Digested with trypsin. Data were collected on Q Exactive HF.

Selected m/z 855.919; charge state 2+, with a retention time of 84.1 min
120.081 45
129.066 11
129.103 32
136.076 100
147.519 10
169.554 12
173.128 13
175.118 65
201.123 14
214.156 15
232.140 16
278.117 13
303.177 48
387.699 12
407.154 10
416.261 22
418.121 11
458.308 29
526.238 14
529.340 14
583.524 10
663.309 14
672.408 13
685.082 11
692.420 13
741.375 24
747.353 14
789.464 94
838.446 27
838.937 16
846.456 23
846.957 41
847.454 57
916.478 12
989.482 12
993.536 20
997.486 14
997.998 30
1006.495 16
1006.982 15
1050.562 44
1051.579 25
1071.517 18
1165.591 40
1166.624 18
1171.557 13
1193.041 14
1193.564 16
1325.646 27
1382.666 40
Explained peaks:
y1+: 175.118
y2+: 232.140
y3+: 303.177
y4+: 416.261
y5+: 529.340
y6+: 692.420
y7+: 789.464
y9+: 993.536
y10+: 1050.562
y11+: 1165.591
y12+: 1325.646
y12++: 663.309
y13+: 1382.666
b2+: 201.123
y14-NH3++: 747.353
a2+: 173.128
internal-AG: 129.066
immonium F: 120.081
immonium Y: 136.076
Interpretation: LSQGC(+57.02)DGGFPYLIAGR
Assignment confidence: 99%
Alternative assignments: none
Share of listed intensity explained: 53% | Bonds covered: 13 of 15 | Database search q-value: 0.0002 | Measured neutral mass: 1709.823 Da | Residues the ladder does not order: L1-S2, G8-F9